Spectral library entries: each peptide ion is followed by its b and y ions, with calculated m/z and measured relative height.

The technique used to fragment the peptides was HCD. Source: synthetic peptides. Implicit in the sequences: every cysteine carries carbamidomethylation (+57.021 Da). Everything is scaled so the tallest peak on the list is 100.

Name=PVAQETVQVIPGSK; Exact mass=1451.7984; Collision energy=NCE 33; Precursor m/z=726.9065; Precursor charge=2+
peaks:
peak 147.113 / 20 [y1]
peak 197.128 / 37 [b2]
peak 234.145 / 9 [y2]
peak 268.166 / 24 [b3]
peak 291.166 / 7 [y3]
peak 388.219 / 100 [y4]
peak 396.224 / 10 [b4]
peak 501.303 / 11 [y5]
peak 525.267 / 13 [b5]
peak 626.314 / 8 [b6]
peak 725.383 / 9 [b7]
peak 728.430 / 5 [y7]
peak 827.499 / 5 [y8]
peak 853.441 / 11 [b8]
peak 928.546 / 7 [y9]
peak 952.510 / 8 [b9]
peak 1057.589 / 8 [y10]
peak 1185.647 / 6 [y11]
peak 1256.684 / 15 [y12]

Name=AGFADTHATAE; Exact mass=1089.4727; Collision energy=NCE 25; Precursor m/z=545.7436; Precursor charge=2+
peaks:
peak 129.066 / 19 [b2]
peak 148.060 / 100 [y1]
peak 219.098 / 74 [y2]
peak 276.134 / 75 [b3]
peak 320.145 / 6 [y3]
peak 347.171 / 21 [b4]
peak 350.656 / 1 [b7++]
peak 386.175 / 2 [b8++]
peak 391.182 / 4 [y4]
peak 408.180 / 8 [y8++]
peak 436.698 / 10 [b9++]
peak 462.198 / 6 [b5]
peak 472.217 / 6 [b10++]
peak 481.714 / 66 [y9++]
peak 510.225 / 14 [y10++]
peak 563.246 / 1 [b6]
peak 629.289 / 16 [y6]
peak 700.305 / 5 [b7]
peak 744.316 / 48 [y7]
peak 771.342 / 8 [b8]
peak 815.353 / 68 [y8]
peak 872.390 / 27 [b9]
peak 943.427 / 18 [b10]
peak 962.421 / 11 [y9]
peak 1019.443 / 12 [y10]

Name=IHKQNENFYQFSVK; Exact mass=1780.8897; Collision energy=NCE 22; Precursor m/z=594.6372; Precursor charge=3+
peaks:
peak 147.113 / 14 [y1]
peak 246.181 / 5 [y2]
peak 251.150 / 33 [b2]
peak 304.674 / 1 [y5++]
peak 311.177 / 2 [b5++]
peak 333.213 / 6 [y3]
peak 375.698 / 16 [b6++]
peak 379.245 / 1 [b3]
peak 386.205 / 8 [y6++]
peak 432.720 / 19 [b7++]
peak 459.740 / 9 [y7++]
peak 480.282 / 11 [y4]
peak 506.254 / 26 [b8++]
peak 516.761 / 4 [y8++]
peak 587.786 / 15 [b9++]
peak 608.340 / 30 [y5]
peak 621.347 / 3 [b5]
peak 638.304 / 1 [y10++]
peak 651.815 / 7 [b10++]
peak 702.333 / 3 [y11++]
peak 725.349 / 5 [b11++]
peak 750.389 / 6 [b6]
peak 766.381 / 100 [y12++]
peak 768.865 / 7 [b12++]
peak 771.404 / 61 [y6]
peak 818.399 / 7 [b13++]
peak 834.910 / 27 [y13++]
peak 864.432 / 4 [b7]
peak 918.472 / 25 [y7]
peak 1011.501 / 2 [b8]
peak 1032.515 / 13 [y8]

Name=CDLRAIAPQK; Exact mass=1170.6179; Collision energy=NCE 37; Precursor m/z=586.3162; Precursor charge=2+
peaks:
peak 147.113 / 30 [y1]
peak 275.171 / 9 [y2]
peak 276.065 / 4 [b2]
peak 308.647 / 7 [b5++]
peak 365.189 / 10 [b6++]
peak 372.224 / 40 [y3]
peak 389.149 / 1 [b3]
peak 400.708 / 7 [b7++]
peak 443.261 / 9 [y4]
peak 448.787 / 16 [y8++]
peak 545.250 / 7 [b4]
peak 616.287 / 16 [b5]
peak 729.371 / 30 [b6]
peak 800.408 / 100 [b7]
peak 1025.520 / 19 [b9]

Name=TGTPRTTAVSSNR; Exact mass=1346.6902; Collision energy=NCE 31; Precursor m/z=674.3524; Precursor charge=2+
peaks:
peak 159.076 / 19 [b2]
peak 175.119 / 100 [y1]
peak 260.124 / 33 [b3]
peak 289.162 / 18 [y2]
peak 376.194 / 14 [y3]
peak 463.226 / 36 [y4]
peak 513.278 / 29 [b5]
peak 544.794 / 65 [y10++]
peak 562.294 / 22 [y5]
peak 587.297 / 29 [b12++]
peak 595.318 / 16 [y11++]
peak 633.331 / 28 [y6]
peak 734.379 / 35 [y7]
peak 786.410 / 23 [b8]
peak 835.427 / 68 [y8]
peak 885.479 / 70 [b9]
peak 972.511 / 36 [b10]
peak 1059.543 / 20 [b11]
peak 1173.586 / 57 [b12]

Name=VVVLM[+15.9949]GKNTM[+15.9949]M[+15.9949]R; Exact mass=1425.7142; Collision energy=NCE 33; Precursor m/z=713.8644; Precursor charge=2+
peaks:
peak 175.119 / 15 [y1]
peak 199.144 / 100 [b2]
peak 298.213 / 61 [b3]
peak 411.297 / 13 [b4]
peak 435.202 / 7 [y7++]
peak 508.720 / 21 [y8++]
peak 565.262 / 30 [y9++]
peak 614.796 / 30 [y10++]
peak 664.330 / 7 [y11++]
peak 684.280 / 18 [y5]
peak 869.397 / 39 [y7]
peak 1016.432 / 18 [y8]
peak 1129.516 / 9 [y9]

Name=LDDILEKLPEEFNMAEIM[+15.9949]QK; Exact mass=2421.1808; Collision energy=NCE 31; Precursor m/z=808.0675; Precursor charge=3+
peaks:
peak 147.113 / 15 [y1]
peak 229.118 / 32 [b2]
peak 275.171 / 15 [y2]
peak 344.145 / 100 [b3]
peak 422.207 / 34 [y3]
peak 433.709 / 2 [y7++]
peak 457.229 / 29 [b4]
peak 535.291 / 27 [y4]
peak 564.265 / 3 [y9++]
peak 570.313 / 8 [b5]
peak 648.340 / 5 [b11++]
peak 664.333 / 35 [y5]
peak 699.356 / 13 [b6]
peak 735.371 / 70 [y6]
peak 741.834 / 13 [y12++]
peak 778.896 / 4 [b13++]
peak 798.376 / 7 [y13++]
peak 827.451 / 14 [b7]
peak 844.416 / 5 [b14++]
peak 862.423 / 6 [y14++]
peak 866.411 / 22 [y7]
peak 926.945 / 11 [y15++]
peak 940.535 / 26 [b8]
peak 980.454 / 18 [y8]
peak 983.487 / 10 [y16++]
peak 1127.522 / 7 [y9]
peak 1256.565 / 5 [y10]
peak 1295.673 / 10 [b11]
peak 1482.660 / 18 [y12]